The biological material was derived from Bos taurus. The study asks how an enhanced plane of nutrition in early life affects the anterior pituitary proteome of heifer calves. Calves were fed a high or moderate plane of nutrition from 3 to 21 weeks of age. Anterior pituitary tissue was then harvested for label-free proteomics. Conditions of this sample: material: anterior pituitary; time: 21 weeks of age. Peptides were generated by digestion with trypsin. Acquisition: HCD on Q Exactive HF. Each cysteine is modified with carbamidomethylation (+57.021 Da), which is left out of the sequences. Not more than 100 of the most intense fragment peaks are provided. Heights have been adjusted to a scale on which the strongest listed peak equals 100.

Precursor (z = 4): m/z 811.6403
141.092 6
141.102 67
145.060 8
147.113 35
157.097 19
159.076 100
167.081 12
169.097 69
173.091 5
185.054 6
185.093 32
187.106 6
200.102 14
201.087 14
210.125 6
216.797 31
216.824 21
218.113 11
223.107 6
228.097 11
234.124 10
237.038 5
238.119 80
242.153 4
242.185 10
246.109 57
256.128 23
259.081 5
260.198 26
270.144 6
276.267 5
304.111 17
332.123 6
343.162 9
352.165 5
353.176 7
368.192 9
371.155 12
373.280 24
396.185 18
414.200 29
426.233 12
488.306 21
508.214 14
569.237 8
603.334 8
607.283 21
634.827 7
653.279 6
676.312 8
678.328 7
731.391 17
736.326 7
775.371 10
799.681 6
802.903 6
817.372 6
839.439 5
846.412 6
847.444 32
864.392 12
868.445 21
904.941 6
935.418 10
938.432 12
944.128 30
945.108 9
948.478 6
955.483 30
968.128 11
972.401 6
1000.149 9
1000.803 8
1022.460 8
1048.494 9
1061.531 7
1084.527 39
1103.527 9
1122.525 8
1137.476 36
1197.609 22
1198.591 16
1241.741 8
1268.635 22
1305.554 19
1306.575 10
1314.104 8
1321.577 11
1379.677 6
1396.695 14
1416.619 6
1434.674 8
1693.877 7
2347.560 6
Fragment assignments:
y1 +K 147.113
y2 +L 260.198
y3 +I 373.280
y4 +D 488.306
y5 +D 603.334
y6 +Q 731.391
y7 +H 868.445
y8 +S 955.483
y9 +E 1084.527
y10 +L 1197.609
y11 +A 1268.635
y11++ 634.827
y12 +Q 1396.695
y15 +PSL 1693.877
y15++ 847.444
y16++ +D 904.941
y17++ +S 948.478
y19++ +EA 1048.494
y26+++ 944.128
y28+++ +PA 1000.149
b2 +TG 159.076
b3 +S 246.109
b4 +P 343.162
b5 +A 414.200
y2-H2O 242.185
y12-NH3 1379.677
y20-H2O++ 1103.527
b3-H2O 228.097
b5-H2O 396.185
a3 218.113
int(PA-CO) 141.102
int(GS) 145.060
int(SP-CO) 157.097
int(SP-H2O) 167.081
int(PA) 169.097
int(EA-CO) 173.091
int(SP) 185.093
int(QA) 200.102
int(EA) 201.087
int(SPA-H2O) 238.119
int(SPA) 256.128
int(PSAD) 371.155
int(PSLQ) 426.233
int(PSADH) 508.214
int(PSADHV) 607.283
Interpretation: TGSPAPSADHVQEASDPSLQALESHQDDILK
Estimated confidence: 0.99
Other contenders: none in contention
Calculated monoisotopic mass: 3242.5327 Da; Mass error: -0.2 ppm; Share of listed intensity explained: 69%; From protein: Aminoacyl tRNA synthase complex-interacting multifunctional protein 2 (AIMP2, Q0II26); Protein positions: 34-64; Taxon: Bos taurus; Measured neutral mass: 3242.532 Da